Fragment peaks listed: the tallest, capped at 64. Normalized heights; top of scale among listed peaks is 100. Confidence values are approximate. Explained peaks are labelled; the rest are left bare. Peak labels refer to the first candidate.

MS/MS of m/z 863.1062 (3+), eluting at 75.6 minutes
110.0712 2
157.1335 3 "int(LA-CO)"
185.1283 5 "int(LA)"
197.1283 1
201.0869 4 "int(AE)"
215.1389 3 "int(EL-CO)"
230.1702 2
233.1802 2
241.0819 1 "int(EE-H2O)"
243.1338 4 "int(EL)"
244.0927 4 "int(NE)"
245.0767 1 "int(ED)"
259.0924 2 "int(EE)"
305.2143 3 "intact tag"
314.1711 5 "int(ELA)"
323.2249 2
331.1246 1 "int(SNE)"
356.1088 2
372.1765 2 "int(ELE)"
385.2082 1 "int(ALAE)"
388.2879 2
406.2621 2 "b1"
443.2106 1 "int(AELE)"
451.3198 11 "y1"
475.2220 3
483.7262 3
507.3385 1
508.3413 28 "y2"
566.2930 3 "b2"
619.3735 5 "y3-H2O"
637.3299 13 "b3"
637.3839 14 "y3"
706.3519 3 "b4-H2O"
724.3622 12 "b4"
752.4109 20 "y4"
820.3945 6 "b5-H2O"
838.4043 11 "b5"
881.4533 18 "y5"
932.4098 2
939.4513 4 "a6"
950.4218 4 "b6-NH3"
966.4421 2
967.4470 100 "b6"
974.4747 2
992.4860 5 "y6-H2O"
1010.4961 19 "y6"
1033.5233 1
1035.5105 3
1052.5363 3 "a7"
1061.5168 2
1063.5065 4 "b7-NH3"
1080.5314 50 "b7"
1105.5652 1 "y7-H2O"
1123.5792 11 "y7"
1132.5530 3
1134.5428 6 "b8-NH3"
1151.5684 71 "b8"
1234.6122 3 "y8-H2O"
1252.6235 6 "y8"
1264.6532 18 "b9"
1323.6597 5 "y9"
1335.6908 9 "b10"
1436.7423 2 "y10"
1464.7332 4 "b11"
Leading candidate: [TMTpro]-TC[Carbamidomethyl]ASNELALAELEEDEGK[TMTpro]
Assignment confidence: very high, 99%
Modifications: a TMTpro tag on the N-terminus, carbamidomethylation on C2 and a TMTpro tag on K18
Formula: C96[13C]14H181N23[15N]4O41S
Theoretical neutral mass: 2586.2980 Da
Error: -0.5 ppm
Matched intensity: 94%
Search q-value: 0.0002
Protein match: Ras-related protein Rab-15 (Rab15, P35289)
Location: 182-199
Protein's organism: Rattus norvegicus
Observed mass: 2586.297 Da

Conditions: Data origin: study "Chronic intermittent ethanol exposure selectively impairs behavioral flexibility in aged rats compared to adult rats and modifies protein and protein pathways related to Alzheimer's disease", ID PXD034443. The sample material stems from Rattus norvegicus. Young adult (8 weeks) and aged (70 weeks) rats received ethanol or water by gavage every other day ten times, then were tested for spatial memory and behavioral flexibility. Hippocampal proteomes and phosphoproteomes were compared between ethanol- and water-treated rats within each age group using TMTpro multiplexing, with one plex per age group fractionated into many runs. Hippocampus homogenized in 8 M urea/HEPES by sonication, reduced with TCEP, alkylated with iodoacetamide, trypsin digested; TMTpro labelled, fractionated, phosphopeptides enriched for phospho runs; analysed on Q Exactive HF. Recorded for this sample: material: hippocampus; time: aged (70 weeks old at start); tmt mix: ethanol gavage and water gavage rats; fraction: 10. Enzyme used for proteolysis: trypsin. Mass spectrometer: Q Exactive HF.